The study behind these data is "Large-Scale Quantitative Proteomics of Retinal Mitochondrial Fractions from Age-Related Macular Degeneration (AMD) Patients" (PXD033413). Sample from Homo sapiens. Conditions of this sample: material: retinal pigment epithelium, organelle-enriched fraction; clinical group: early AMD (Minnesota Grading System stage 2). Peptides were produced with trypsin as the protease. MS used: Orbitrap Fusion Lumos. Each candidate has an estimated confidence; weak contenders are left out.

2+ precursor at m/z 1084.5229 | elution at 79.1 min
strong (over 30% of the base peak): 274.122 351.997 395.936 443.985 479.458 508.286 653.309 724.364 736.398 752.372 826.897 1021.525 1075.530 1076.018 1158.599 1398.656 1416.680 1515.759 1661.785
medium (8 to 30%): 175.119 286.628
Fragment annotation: 175.119 is y1; 508.286 is y4; 736.398 is y6; 1021.525 is y9; 1158.599 is y10; 1416.680 is y12; 1515.759 is y13; 826.897 is y14^2; 274.122 is b2; 653.309 is b5; 752.372 is b6; 1398.656 is y12-H2O; 1075.530 is precursor-H2O^2; 1076.018 is precursor-NH3^2
Suggested sequence: LC[+57.0215]IEHVEEHGLDIDGIYR, probability 99%
PTMs: carbamidomethylation on C2; Molecular formula: C94H146N26O31S; Calculated monoisotopic mass: 2167.0368 Da; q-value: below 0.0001; Protein's organism: Homo sapiens; Residues the ladder does not order: L1-C2, I3-E4, G10-D12, I13-D14, G15-Y17